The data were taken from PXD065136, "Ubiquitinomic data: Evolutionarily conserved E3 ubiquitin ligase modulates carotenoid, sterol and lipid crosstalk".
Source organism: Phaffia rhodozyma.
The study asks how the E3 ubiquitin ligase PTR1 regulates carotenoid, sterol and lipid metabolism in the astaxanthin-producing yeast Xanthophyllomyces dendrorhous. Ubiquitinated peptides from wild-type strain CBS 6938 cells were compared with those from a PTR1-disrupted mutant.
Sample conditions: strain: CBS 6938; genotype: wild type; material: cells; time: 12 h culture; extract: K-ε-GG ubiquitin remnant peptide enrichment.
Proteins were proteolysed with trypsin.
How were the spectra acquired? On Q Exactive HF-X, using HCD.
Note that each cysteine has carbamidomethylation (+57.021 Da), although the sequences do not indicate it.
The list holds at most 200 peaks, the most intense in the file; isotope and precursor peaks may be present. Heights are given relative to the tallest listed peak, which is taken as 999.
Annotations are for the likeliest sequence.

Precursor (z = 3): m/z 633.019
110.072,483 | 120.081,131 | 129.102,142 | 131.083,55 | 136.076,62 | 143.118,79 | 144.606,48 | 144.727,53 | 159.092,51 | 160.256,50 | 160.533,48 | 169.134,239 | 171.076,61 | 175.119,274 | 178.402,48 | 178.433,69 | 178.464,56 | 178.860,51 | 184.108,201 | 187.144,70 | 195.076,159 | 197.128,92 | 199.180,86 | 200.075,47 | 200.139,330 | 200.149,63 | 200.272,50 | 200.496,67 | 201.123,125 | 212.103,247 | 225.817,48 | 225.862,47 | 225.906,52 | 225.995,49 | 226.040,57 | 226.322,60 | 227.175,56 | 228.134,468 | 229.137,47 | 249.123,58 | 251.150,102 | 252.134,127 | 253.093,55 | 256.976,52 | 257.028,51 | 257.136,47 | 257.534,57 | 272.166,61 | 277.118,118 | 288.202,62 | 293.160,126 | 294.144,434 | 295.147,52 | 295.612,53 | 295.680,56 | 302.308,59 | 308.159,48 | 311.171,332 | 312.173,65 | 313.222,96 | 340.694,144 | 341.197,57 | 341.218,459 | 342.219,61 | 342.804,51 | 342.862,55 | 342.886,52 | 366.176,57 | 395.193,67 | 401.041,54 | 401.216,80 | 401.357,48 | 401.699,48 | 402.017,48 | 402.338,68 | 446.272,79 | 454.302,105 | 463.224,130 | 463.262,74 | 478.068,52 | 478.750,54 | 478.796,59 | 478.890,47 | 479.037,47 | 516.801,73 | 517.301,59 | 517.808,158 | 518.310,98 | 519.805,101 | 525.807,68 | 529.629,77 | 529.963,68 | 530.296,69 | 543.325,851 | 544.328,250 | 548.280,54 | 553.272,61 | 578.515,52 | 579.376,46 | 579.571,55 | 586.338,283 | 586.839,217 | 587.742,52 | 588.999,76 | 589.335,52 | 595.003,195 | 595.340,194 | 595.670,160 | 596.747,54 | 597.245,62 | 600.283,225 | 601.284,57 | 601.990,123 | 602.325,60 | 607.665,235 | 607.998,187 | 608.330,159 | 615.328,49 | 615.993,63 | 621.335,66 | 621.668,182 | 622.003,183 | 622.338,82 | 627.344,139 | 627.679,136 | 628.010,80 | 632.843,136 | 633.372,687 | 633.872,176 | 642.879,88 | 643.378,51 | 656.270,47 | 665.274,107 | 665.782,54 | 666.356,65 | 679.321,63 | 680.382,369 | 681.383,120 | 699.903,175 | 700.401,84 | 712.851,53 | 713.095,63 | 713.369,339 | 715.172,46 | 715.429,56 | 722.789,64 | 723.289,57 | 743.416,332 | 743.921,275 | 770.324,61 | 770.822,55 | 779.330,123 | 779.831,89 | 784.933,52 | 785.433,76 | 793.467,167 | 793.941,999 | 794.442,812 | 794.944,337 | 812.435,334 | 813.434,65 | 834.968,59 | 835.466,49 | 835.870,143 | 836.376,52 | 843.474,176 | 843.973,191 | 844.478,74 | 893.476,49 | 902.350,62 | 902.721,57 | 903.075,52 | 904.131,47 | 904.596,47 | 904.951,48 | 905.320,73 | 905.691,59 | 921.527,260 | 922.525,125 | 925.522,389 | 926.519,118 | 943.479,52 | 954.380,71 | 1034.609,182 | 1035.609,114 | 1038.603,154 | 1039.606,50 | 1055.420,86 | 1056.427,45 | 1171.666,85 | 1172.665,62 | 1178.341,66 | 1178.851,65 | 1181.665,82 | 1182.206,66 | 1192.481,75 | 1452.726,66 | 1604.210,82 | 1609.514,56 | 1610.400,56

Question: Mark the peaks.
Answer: 175.119 [y1] | 288.202 [y2] | 144.606 [y2^2] | 446.272 [y4] | 543.325 [y5] | 272.166 [y5^2] | 680.382 [y6] | 340.694 [y6^2] | 793.467 [y7] | 921.527 [y8] | 1034.609 [y9] | 517.808 [y9^2] | 1171.666 [y10] | 586.338 [y10^2] | 642.879 [y11^2] | 699.903 [y12^2] | 743.416 [y13^2] | 793.941 [y14^2] | 529.629 [y14^3] | 843.474 [y15^2] | 595.003 [y16^3] | 212.103 [b2] | 311.171 [b3] | 784.933 [y14-H2O^2] | 785.433 [y14-NH3^2] | 834.968 [y15-NH3^2] | 195.076 [b2-NH3] | 293.160 [b3-H2O] | 294.144 [b3-NH3] | 395.193 [b4-NH3] | 184.108 [a2] | 627.344 [precursor-NH3^3] | 169.134 [int PV-CO] | 197.128 [int PV] | 201.123 [int VT] | 251.150 [int LH] | 110.072 [immonium H] | 295.147 [b3-NH3 isotope] | 312.173 [b3 isotope] | 341.197 [y6^2 isotope] | 518.310 [y9^2 isotope] | 529.963 [y14^3 isotope] | 530.296 [y14^3 2nd isotope] | 544.328 [y5 isotope] | 586.839 [y10^2 isotope] | 595.340 [y16^3 isotope] | 595.670 [y16^3 2nd isotope] | 627.679 [precursor-NH3^3 isotope] | 628.010 [precursor-NH3^3 2nd isotope] | 643.378 [y11^2 isotope] | 681.383 [y6 isotope] | 700.401 [y12^2 isotope] | 743.921 [y13^2 isotope] | 794.442 [y14^2 isotope] | 794.944 [y14^2 2nd isotope] | 835.466 [y15-NH3^2 isotope] | 843.973 [y15^2 isotope] | 844.478 [y15^2 2nd isotope] | 922.525 [y8 isotope] | 1035.609 [y9 isotope] | 1172.665 [y10 isotope]

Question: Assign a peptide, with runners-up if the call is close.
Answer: NPVTSNLHLQIHPSAIR
Conf.: near certain
Likely co-fragmented peptide: NLLLVLHSSNR/2 at m/z 633.37, with 228.134 [b2] | 341.218 [b3] | 454.302 [b4] | 463.224 [y4] | 600.283 [y5] | 713.369 [y6] | 812.435 [y7] | 925.522 [y8] | 1038.603 [y9]